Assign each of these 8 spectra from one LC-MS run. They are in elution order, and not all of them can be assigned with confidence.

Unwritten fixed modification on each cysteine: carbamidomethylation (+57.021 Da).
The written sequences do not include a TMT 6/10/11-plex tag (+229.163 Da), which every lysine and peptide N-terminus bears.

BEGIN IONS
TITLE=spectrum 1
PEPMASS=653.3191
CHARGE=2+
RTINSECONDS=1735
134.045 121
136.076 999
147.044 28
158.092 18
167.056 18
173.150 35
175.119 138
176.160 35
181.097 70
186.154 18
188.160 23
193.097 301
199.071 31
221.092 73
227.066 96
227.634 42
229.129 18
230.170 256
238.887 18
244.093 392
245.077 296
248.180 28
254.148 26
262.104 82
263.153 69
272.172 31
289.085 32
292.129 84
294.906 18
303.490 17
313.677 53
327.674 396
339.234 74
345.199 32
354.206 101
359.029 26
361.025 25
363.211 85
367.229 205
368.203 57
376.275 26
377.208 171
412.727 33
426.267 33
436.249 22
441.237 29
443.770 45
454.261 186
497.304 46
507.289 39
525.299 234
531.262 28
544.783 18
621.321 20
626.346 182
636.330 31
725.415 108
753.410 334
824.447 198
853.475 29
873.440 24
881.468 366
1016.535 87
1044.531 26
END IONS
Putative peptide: HSAEVAGYQD
Chance of being right: 99%
PTMs: only the fixed ones
Calculated monoisotopic mass: 1304.6200 Da
Mass error: +2.8 ppm
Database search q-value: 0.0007
From protein: Alpha-internexin (Ina, P46660)
Organism: Mus musculus
Matched peaks: 136.076 immonium Y; 244.093 y2-H2O; 881.468 b7; 753.410 b5; 193.097 GY-CO internal; 245.077 y2-NH3; 230.170 whole tag; 525.299 b3; 367.229 b1; 824.447 b6; 454.261 b2; 377.208 b5^2; 134.045 y1; 725.415 a5; 1016.535 a8; 292.129 YQ internal; 262.104 y2; 339.234 a1; 221.092 GY internal; 368.203 b5-H2O^2; 497.304 a3; 507.289 b3-H2O; 412.727 b6^2; 426.267 a2; 636.330 b4-H2O; 853.475 a7; 441.237 b7^2; 1044.531 b8; 436.249 b2-H2O

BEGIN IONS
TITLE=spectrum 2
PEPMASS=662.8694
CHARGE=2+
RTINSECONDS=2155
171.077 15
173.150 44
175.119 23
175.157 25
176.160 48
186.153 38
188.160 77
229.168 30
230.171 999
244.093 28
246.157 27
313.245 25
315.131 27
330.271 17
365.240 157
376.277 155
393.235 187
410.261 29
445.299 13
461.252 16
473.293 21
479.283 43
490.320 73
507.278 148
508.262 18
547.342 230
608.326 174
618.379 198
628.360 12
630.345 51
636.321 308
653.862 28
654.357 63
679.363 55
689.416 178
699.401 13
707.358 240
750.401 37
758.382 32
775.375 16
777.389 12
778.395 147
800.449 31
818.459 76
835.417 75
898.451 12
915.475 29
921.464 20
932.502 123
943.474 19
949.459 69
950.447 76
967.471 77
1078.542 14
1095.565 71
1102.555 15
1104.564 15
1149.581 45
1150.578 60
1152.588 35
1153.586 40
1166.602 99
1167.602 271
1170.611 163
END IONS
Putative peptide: YNEAAGNK
Chance of being right: 99%
PTMs: only the fixed ones
Calculated monoisotopic mass: 1323.7189 Da
Mass error: +4.1 ppm
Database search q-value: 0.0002
From protein: Tubulin beta-2A chain (Tubb2a, Q7TMM9)
Organism: Mus musculus
Matched peaks: 230.171 whole tag; 636.321 b3; 707.358 b4; 547.342 y3; 618.379 y4; 393.235 b1; 689.416 y5; 608.326 a3; 365.240 a1; 376.277 y1; 507.278 b2; 778.395 b5; 932.502 y7; 818.459 y6; 835.417 b6; 490.320 y2; 949.459 b7; 654.357 prec-NH3^2; 679.363 a4; 479.283 a2; 750.401 a5; 800.449 y6-H2O; 915.475 y7-NH3; 244.093 NE internal; 653.862 prec-H2O^2; 315.131 NEA internal; 473.293 y2-NH3; 921.464 a7

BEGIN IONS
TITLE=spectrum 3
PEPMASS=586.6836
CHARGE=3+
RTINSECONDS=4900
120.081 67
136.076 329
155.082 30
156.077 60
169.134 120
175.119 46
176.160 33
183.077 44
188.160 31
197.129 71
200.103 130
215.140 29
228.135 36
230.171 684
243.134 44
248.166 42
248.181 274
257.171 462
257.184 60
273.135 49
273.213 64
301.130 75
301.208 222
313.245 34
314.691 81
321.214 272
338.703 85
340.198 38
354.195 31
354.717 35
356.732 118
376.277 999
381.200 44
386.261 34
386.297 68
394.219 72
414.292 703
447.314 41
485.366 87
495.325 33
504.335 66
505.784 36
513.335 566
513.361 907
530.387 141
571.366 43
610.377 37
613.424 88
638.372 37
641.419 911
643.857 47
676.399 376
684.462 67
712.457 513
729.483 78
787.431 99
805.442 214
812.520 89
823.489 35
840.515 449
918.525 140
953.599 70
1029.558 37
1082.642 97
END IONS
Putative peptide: ALVQAQLEYHK
Chance of being right: 99%
PTMs: only the fixed ones
Calculated monoisotopic mass: 1757.0241 Da
Mass error: +2.7 ppm
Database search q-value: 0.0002
From protein: Endophilin-A1 (Sh3gl2, Q62420)
Organism: Mus musculus
Matched peaks: 376.277 y1; 641.419 b4; 513.361 b3; 414.292 b2; 230.171 whole tag; 513.335 y2; 712.457 b5; 257.171 y2^2; 840.515 b6; 676.399 y3; 136.076 immonium Y; 301.208 b1; 805.442 y4; 918.525 y5; 200.103 QA internal; 787.431 y4-H2O; 1082.642 b8; 812.520 a6; 613.424 a4; 485.366 a3; 338.703 y3^2; 301.130 YH internal; 394.219 y4-H2O^2; 953.599 b7; 386.297 a2; 684.462 a5; 273.213 a1; 273.135 YH-CO internal; 243.134 LE internal; 1029.558 y6-NH3; 228.135 VQ internal; 823.489 b6-NH3; 495.325 y2-H2O; 215.140 LE-CO internal

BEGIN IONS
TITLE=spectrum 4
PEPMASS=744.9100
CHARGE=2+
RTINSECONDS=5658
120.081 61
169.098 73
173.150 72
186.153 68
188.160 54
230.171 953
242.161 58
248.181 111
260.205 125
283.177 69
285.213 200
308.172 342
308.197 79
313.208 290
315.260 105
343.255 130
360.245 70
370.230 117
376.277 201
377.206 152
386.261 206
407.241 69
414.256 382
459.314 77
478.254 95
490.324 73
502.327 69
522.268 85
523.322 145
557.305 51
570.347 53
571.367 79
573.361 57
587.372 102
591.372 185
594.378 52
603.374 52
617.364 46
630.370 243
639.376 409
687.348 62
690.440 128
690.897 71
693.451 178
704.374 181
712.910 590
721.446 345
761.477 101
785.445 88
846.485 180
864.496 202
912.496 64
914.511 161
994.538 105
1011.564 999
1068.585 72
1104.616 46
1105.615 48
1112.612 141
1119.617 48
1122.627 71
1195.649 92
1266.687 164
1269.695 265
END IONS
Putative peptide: M[Oxidation]TPPLPARVDF
Chance of being right: 60%
Matched peaks: 1011.564 y9; 230.171 whole tag; 712.910 prec-CH4SO^2; 414.256 b2-CH4SO; 721.446 b5-CH4SO; 704.374 y6; 914.511 y8; 377.206 b1; 1112.612 y10; 994.538 y9-NH3; 478.254 b2; 785.445 b5; 308.197 PPL internal; 687.348 y6-NH3; 120.081 immonium F

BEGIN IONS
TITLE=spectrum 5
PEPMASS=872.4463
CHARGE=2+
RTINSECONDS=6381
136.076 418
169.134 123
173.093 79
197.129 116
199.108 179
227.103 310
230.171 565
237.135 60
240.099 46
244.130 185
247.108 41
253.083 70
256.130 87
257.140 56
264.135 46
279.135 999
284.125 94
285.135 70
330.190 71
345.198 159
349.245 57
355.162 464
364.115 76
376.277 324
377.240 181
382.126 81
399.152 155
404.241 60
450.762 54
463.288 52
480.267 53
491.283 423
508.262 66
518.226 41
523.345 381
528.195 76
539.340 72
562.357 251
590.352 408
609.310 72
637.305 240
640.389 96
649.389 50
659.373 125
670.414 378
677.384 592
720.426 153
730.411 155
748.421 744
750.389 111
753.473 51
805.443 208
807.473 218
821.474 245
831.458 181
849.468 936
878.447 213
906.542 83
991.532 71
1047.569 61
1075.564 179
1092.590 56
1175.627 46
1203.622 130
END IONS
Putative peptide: FNVSATPEQYVPY
Chance of being right: 99%
PTMs: only the fixed ones
Calculated monoisotopic mass: 1742.8718 Da
Mass error: +3.6 ppm
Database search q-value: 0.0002
From protein: NADH dehydrogenase [ubiquinone] 1 alpha subcomplex subunit 12 (Ndufa12, Q7TMF3)
Organism: Mus musculus
Matched peaks: 279.135 y2; 849.468 b6; 748.421 b5; 677.384 b4; 230.171 whole tag; 355.162 PEQ internal; 491.283 b2; 136.076 immonium Y; 590.352 b3; 227.103 PE internal; 562.357 a3; 821.474 a6; 377.240 b1; 831.458 b6-H2O; 199.108 TP internal; 1075.564 b8; 730.411 b5-H2O; 720.426 a5; 1203.622 b9; 659.373 b4-H2O; 169.134 VP-CO internal; 197.129 VP internal; 173.093 AT internal; 1047.569 a8; 349.245 a1; 463.288 a2; 649.389 a4; 1175.627 a9; 518.226 PEQY internal

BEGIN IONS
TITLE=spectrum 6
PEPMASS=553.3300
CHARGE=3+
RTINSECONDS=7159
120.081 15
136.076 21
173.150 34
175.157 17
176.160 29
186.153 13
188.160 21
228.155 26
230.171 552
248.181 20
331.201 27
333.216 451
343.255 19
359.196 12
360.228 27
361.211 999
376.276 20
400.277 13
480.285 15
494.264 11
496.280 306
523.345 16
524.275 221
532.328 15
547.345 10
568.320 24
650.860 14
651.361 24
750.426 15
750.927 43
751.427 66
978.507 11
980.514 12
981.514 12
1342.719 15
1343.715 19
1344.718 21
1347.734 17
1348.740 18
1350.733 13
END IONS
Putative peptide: no reliable match

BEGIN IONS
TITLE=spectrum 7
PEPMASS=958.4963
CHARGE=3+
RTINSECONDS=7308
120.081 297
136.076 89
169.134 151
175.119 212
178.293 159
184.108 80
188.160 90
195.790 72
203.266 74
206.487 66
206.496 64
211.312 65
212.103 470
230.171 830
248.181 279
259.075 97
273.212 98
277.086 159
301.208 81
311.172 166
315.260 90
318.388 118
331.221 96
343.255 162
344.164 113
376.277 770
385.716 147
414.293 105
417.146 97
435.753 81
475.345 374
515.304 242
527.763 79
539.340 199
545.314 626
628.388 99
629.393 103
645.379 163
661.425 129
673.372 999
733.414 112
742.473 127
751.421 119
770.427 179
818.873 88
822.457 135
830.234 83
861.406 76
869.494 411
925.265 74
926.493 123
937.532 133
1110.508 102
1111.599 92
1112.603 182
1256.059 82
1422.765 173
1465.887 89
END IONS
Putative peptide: LSDQPVM[Oxidation]EASFPNVSSFEWVK isolated at M+2
Chance of being right: 75%
Next best: LSDQPVM[Oxidation]EASFPN[Deamidated]VSSFEWVK isolated at M+1 (15%); LSDQPVMEASFP[Oxidation]NVSSFEWVK isolated at M+2 (10%)
From protein: Prolyl endopeptidase-like (Prepl, Q8C167)
Organism: Mus musculus
Matched peaks (top candidate): 673.372 b4; 230.171 whole tag; 376.277 y1; 545.314 b3; 212.103 PN internal; 869.494 b6; 475.345 y2; 120.081 immonium F; 1112.603 y7 13C; 770.427 b5; 311.172 PNV internal; 645.379 a4; 343.255 b1; 277.086 M[Oxidation]E internal; 937.532 y5; 661.425 y3; 344.164 PVM[Oxidation] internal; 259.075 M[Oxidation]E-H2O internal; 1111.599 y7; 315.260 a1; 184.108 PN-CO internal

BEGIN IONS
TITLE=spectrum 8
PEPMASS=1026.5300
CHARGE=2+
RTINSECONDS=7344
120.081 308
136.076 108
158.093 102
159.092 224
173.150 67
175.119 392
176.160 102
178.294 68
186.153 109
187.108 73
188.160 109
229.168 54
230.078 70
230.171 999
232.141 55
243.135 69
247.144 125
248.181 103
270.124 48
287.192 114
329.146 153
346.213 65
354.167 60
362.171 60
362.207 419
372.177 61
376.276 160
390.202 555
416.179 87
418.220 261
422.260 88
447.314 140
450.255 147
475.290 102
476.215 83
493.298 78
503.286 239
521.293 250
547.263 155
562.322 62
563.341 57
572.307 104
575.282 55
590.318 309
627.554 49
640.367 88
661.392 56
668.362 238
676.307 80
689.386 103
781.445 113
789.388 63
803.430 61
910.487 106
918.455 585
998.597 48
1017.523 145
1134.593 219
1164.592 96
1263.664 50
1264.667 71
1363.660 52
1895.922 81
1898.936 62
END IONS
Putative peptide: CLSVNDVFVIEEWGR
Chance of being right: 99%
PTMs: only the fixed ones
Calculated monoisotopic mass: 2051.0349 Da
Mass error: +5.1 ppm
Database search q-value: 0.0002
From protein: Peroxiredoxin-5, mitochondrial (Prdx5, P99029)
Organism: Mus musculus
Matched peaks: 230.171 whole tag; 918.455 b6; 390.202 b1; 362.207 a1; 175.119 y1; 590.318 b3; 120.081 immonium F; 418.220 y3; 503.286 b2; 159.092 immonium W; 1134.593 y9; 547.263 y4; 329.146 VND internal; 1017.523 b7; 247.144 VF internal; 572.307 b3-H2O; 689.386 b4; 158.093 y1-NH3; 475.290 a2; 1164.592 b8; 416.179 SVND internal; 476.215 NDVF internal; 676.307 y5; 187.108 SV internal; 1264.667 b9 13C; 230.078 ND internal; 243.135 IE internal; 346.213 VFV internal; 789.388 y6; 562.322 a3; 372.177 IEE internal; 803.430 b5; 362.171 DVF internal; 354.167 IEE-H2O internal; 661.392 a4; 232.141 y2; 1363.660 y11; 1263.664 b9

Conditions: The sample originates from Mus musculus. Mouse model of Parkinson disease expressing A53T alpha-synuclein was compared with the same model carrying a mild mitochondrial protein import clogger (Ant1 mutant). Detergent-insoluble fractions of spinal cord were analysed by TMT proteomics to find co-aggregating mitochondrial proteins. Sample details: material: spinal cord, Triton X-100 insoluble fraction; extract: 0.5% Triton X-100 insoluble fraction. The sample was digested using trypsin. Spectrometer: Orbitrap Fusion Lumos.